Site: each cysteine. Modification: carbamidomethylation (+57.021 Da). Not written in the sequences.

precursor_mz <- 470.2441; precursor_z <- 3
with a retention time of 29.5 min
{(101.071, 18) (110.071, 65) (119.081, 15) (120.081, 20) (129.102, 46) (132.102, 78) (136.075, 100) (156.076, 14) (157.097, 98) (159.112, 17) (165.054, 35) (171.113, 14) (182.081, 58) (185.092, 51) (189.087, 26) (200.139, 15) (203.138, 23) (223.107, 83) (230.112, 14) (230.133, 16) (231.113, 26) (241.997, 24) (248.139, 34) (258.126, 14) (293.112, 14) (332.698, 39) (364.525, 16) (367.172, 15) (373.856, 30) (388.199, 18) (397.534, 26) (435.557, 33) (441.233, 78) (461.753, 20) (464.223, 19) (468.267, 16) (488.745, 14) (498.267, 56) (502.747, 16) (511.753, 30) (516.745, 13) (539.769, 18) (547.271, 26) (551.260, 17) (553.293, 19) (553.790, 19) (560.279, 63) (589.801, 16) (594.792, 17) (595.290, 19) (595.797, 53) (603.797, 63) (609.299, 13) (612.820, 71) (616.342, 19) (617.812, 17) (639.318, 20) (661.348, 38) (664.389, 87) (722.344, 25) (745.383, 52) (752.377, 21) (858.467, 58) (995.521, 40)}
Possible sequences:
1. SPTQHLEREQAL - very high, 99%
Bonds covered: 9 of 11 | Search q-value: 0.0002 | Source protein: CYFIP-related Rac1 interactor B (CYRIB, Q9NUQ9) | Taxon: Homo sapiens | Order taken from the database: T3-Q4, R8-E9
Explained peaks:
* 101.071 = Imm-Q
* 110.071 = Imm-H
* 132.102 = y1
* 157.097 = a2
* 185.092 = b2
* 203.138 = y2
* 367.172 = internal TQH
* 441.233 = y11 3+
* 464.223 = internal PTQH
* 498.267 = y8 2+
* 539.769 = b9 2+
* 551.260 = b5
* 553.293 = y9-H2O 2+
* 553.790 = y9-H2O 2+ iso1
* 594.792 = b10-H2O 2+
* 595.290 = b10-H2O 2+ iso1
* 603.797 = b10 2+
* 612.820 = y10 2+
* 616.342 = y5
* 639.318 = b11 2+
* 661.348 = y11 2+
* 745.383 = y6
* 858.467 = y7
* 995.521 = y8

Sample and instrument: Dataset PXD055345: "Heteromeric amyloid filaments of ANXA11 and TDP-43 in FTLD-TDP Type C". organism=Homo sapiens. Digestion protease: chymotrypsin. Fragmentation by HCD; spectra measured on Q Exactive Plus.